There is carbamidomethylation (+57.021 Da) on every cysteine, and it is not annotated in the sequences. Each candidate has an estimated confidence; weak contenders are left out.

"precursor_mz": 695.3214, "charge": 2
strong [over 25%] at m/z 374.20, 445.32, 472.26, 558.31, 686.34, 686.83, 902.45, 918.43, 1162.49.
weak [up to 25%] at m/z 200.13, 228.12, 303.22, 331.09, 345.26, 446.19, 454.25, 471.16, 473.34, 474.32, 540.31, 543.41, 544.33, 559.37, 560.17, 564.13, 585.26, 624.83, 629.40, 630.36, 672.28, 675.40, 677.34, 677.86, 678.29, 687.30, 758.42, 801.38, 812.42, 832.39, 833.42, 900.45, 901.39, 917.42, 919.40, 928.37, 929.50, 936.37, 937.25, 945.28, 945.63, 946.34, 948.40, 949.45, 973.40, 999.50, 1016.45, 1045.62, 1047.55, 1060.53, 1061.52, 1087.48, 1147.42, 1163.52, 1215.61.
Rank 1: NLDECEALAAQR [confident, 99%]
Modified residues: only the fixed ones
Chemical formula: C55H92N18O22S
Precursor error: -5.2 ppm
Intensity explained: 61%
Organism: Prymnesium parvum
Measured neutral mass: 1388.628 Da
Assignments: 303.22: y2, 374.20: y3, 445.32: y4, 558.31: y5, 629.40: y6, 758.42: y7, 918.43: y8, 1047.55: y9, 1162.49: y10, 228.12: b2, 472.26: b4, 832.39: b7, 945.28: b8, 1016.45: b9, 1087.48: b10, 1215.61: b11, 540.31: y5-H2O, 900.45: y8-H2O, 901.39: y8-NH3, 454.25: b4-H2O, 928.37: b8-NH3, 999.50: b9-NH3, 200.13: a2, 917.42: a8, 686.34: p-H2O++, 446.19: y4 M+1, 559.37: y5 M+1, 630.36: y6 M+1, 919.40: y8 M+1, 929.50: b8-NH3 M+1, 1163.52: y10 M+1

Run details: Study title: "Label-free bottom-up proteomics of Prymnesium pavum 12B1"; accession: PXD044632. The sample comes from Prymnesium parvum. The sample: strain: 12B1; material: lyophilized cell pellet; extract: tryptic peptides (urea/SDS lysate). The digest was prepared with trypsin. Fragmentation was carried out by CID, with Orbitrap Fusion as the instrument. Fragment m/z values are accurate only to about 0.5.